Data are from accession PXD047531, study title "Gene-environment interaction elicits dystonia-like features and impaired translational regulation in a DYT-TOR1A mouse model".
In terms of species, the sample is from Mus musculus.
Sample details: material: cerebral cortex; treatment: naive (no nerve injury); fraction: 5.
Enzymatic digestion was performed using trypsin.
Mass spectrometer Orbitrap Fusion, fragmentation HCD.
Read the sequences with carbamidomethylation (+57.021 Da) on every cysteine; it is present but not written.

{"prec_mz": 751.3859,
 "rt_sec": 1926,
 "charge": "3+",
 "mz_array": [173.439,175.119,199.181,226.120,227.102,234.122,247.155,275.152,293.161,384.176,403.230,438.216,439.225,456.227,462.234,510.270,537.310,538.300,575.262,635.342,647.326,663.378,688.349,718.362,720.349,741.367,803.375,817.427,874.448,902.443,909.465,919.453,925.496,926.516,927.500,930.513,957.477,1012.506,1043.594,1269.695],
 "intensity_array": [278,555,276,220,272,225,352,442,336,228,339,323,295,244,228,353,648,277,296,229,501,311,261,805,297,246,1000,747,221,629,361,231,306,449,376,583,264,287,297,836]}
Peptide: [+42.0106]-IHYVGQNEPELLVAHAYTR
Confidence in the match: strong
Calculated monoisotopic mass: 2251.1386 Da
Error: -1.2 ppm
Matched intensity: 44%
Backbone bonds with an ion: 11 of 18
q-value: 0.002
Protein: Heme oxygenase 2 (Hmox2, O70252)
Residues: 137-155
Taxon: Mus musculus
Observed mass: 2251.136 Da
Labelled peaks:
1269.695	y11
718.362	y6
817.427	y7
930.513	y8
175.119	y1
647.326	y5
275.152	b2-H2O
510.270	y4
293.161	b2
438.216	b3-H2O
1043.594	y9
439.225	y3
227.102	int. EP
456.227	b3
635.342	y11++